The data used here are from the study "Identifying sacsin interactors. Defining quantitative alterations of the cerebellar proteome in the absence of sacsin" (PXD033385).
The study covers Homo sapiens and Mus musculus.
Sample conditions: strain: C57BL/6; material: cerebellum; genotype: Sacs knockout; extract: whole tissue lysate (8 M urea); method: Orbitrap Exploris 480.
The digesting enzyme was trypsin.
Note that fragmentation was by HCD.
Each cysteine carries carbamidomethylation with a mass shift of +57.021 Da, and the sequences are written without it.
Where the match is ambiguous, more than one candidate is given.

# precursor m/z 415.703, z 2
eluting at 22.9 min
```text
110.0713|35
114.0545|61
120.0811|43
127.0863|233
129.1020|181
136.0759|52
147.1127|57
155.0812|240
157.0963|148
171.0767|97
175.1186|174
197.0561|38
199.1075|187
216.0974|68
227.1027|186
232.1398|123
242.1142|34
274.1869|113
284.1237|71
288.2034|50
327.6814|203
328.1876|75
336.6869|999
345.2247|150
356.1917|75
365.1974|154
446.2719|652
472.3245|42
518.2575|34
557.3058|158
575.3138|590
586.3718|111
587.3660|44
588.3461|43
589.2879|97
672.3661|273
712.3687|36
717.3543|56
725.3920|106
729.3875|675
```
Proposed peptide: (+42.01)-AGAAEDVR
Match confidence: fairly confident, 90%
PTMs: acetylation on the N-terminus | Molecular formula: C33H55N11O14 | Theoretical neutral mass: 829.3930 Da | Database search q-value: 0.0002 | Source protein: Pre-rRNA-processing protein TSR2 homolog (Tsr2, Q8C8T8) | Observed mass: 829.391 Da | Order taken from the database: E5-D6
Peak labels: 114.0545 b1; 171.0767 b2; 175.1186 y1; 242.1142 b3; 274.1869 y2; 518.2575 y4; 589.2879 y5; 717.3543 y7